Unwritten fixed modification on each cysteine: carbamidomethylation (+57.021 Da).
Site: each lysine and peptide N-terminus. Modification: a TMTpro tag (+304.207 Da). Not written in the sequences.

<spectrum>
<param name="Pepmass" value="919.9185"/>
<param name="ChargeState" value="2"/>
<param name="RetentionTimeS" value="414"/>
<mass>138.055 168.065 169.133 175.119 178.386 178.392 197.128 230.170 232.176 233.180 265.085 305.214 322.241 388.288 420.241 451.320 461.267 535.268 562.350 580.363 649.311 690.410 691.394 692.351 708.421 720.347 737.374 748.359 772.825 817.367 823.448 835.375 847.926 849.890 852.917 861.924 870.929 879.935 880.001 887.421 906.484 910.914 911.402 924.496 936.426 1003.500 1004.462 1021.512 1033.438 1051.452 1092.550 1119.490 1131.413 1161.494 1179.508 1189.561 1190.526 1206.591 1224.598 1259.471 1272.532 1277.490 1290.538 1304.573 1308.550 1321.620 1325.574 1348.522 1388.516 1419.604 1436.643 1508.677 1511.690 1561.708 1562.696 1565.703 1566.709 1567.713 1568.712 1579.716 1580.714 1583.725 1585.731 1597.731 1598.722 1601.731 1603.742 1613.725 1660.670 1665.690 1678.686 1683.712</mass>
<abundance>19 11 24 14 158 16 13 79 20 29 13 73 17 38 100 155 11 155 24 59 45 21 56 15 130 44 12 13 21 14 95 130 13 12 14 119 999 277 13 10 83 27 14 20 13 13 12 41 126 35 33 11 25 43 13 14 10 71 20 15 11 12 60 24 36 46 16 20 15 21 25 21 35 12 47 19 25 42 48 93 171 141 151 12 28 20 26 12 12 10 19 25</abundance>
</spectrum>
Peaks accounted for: y_1+ (451.320); y_2+ (580.363); y_3+ (708.421); y_4+ (823.448); y_5+ (1004.462); y_6+ (1119.490); y_7+ (1190.526); y_8+ (1304.573); y_9+ (1419.604); b_1+ (420.241); b_2+ (535.268); b_3+ (649.311); b_4+ (720.347); b_5+ (835.375); b_7+ (1131.413); b_8+ (1259.471); b_9+ (1388.516); y_2-H2O+ (562.350); y_3-H2O+ (690.410); y_3-NH3+ (691.394); y_5-H3PO4+ (906.484); y_6-H3PO4+ (1021.512); y_7-H3PO4+ (1092.550); y_8-H3PO4+ (1206.591); y_9-H3PO4+ (1321.620); b_5-H2O+ (817.367); b_7-H3PO4+ (1033.438); b_8-H3PO4+ (1161.494); b_9-H3PO4+ (1290.538); a_4+ (692.351); precursor-H3PO4++ (870.929); precursor-H2O++ (910.914); precursor-NH3++ (911.402); whole tag (305.214)
Call: DDNADT[Phospho]DQEK (99%)
Chemical formula: C59[13C]14H118N15[15N]4O33P
Mass error: -0.2 ppm
Explained intensity: 56%
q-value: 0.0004
Species: Mus musculus
Observed mass: 1837.822 Da

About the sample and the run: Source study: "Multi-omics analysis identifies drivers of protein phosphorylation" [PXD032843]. Sampled organism(s): Mus musculus. Urea lysis, reduction/alkylation, Lys-C/trypsin digestion, TMT16plex (heart, kidney) or TMT11plex (liver) labelling with pooled reference channel, Fe-NTA phosphopeptide enrichment; nanoLC on Orbitrap Eclipse/Lumos, SPS-MS3, FAIMS. Recorded for this sample: strain: Collaborative Cross strains (mixed in multiplex); material: kidney; treatment: fasted 6 hours; extract: Fe-NTA phosphopeptide enrichment; multiplexed samples: male and female mice of 58 Collaborative Cross strains plus pooled reference. Proteolysis was carried out with trypsin. For these spectra the fragmentation method was HCD.